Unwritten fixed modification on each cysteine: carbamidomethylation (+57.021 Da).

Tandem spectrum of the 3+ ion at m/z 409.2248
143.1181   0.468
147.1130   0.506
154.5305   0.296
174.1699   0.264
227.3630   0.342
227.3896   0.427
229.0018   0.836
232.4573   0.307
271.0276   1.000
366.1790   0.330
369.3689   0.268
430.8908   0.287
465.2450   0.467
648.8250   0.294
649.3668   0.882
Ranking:
#1 LHDVLMELQK [fairly high, 90%]
Chemical formula: C54H92N14O16S
Share of listed intensity explained: 19%
Bond coverage: 3 of 9
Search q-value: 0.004
Taxon: Homo sapiens
Measured neutral mass: 1224.653 Da
Order not shown by the fragments: L1-D3, L5-Q9
Peaks accounted for: y1 at 147.11, b3 at 366.18, b4 at 465.25

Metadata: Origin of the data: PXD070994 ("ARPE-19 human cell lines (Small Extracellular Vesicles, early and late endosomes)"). organism=Homo sapiens. Recorded for this sample: strain: ARPE-19; material: late endosomes; genotype: wild type. Protease used: trypsin. Acquisition instrument: Q Exactive HF.